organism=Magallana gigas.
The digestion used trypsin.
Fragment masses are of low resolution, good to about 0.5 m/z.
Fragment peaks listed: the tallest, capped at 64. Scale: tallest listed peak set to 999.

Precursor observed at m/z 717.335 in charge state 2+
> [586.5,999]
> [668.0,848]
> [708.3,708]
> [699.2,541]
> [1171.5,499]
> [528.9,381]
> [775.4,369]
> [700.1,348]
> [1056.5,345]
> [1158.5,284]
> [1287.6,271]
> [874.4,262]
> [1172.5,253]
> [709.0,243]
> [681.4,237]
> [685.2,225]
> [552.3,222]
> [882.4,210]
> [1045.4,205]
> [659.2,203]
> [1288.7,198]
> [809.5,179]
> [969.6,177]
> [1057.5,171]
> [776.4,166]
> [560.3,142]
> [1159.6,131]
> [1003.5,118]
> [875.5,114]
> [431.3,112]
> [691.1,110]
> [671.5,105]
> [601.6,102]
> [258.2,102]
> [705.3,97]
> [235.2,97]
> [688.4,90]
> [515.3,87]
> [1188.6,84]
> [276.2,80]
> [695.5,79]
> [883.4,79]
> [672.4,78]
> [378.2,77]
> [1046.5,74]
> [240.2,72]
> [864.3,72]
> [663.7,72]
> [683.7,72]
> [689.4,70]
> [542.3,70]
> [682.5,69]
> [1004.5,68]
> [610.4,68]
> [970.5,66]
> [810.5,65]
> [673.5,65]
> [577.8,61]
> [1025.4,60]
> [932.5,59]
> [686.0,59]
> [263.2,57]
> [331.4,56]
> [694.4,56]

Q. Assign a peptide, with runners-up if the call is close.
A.
- VYDSC[+57.0215]KEYIEK (almost certain, 99%)

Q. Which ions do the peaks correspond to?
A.
mz,ion
235.2,a2
258.2,y2-H2O
263.2,b2
276.2,y2
378.2,b3
528.9,y8 2+
552.3,y4
586.5,y9 2+
668.0,y10 2+
681.4,y5
682.5,y5 isotope
708.3,precursor-H2O 2+
809.5,y6
810.5,y6 isotope
864.3,b7-H2O
882.4,b7
883.4,b7 isotope
969.6,y7
970.5,y7 isotope
1045.4,b8
1046.5,b8 isotope
1056.5,y8
1057.5,y8 isotope
1158.5,b9
1159.6,b9 isotope
1171.5,y9
1172.5,y9 isotope
1287.6,b10
1288.7,b10 isotope

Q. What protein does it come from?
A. Mitochondria-eating protein C-terminal domain-containing protein (CGI_10002332, K1PU25), residues 705 to 715; number of other genes with the same peptide: 2.

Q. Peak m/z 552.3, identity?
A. You are looking at y4 at m/z 552.3, which corresponds to the last 4 residues (YIEK), charge 1+.

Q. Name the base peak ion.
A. For m/z 586.5, the assignment is y9 2+: the last 9 residues (DSCKEYIEK), charge 2+.